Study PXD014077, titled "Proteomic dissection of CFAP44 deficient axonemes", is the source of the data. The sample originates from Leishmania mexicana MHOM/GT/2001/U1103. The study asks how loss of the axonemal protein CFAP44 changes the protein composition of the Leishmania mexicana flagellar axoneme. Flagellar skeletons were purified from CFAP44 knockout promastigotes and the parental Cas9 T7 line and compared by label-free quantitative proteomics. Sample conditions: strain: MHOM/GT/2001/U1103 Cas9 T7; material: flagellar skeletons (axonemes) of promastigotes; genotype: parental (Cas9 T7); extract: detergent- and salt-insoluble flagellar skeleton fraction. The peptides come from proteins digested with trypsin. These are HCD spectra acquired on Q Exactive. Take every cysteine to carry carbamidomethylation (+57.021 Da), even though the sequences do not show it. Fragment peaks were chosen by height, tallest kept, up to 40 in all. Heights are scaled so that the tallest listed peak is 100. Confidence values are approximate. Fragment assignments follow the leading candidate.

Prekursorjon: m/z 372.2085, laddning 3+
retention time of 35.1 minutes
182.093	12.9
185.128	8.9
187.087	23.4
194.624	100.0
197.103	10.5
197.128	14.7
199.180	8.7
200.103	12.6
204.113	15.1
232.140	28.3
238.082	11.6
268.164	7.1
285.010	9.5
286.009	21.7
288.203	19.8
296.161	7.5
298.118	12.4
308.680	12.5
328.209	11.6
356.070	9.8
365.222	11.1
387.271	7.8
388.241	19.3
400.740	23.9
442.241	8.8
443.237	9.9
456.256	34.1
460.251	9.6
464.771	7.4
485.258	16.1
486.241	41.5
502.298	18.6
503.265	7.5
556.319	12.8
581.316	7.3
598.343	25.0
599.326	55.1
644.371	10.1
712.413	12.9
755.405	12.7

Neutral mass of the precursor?
In daltons, 1113.604, from (m/z − 1.00728) × 3.

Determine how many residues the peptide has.
Length: 9 residues.

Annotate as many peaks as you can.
{"388.24": "y3", "194.62": "y3(2+)", "503.27": "y4", "308.68": "y5(2+)", "365.22": "y6(2+)", "400.74": "y7(2+)", "464.77": "y8(2+)", "485.26": "y4-18", "486.24": "y4-17", "598.34": "y5-18", "599.33": "y5-17", "712.41": "y6-17", "456.26": "y8-17(2+)", "298.12": "b2-17", "185.13": "AI internal", "200.10": "QA internal", "442.24": "LDGR internal"}

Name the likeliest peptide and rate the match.
* WQAILDGRR - 99%

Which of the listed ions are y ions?
y3, y4, y5, y6, y7 and y8.

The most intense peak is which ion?
mz=194.624; ion=y3(2+); description=the last 3 residues (GRR), charge 2+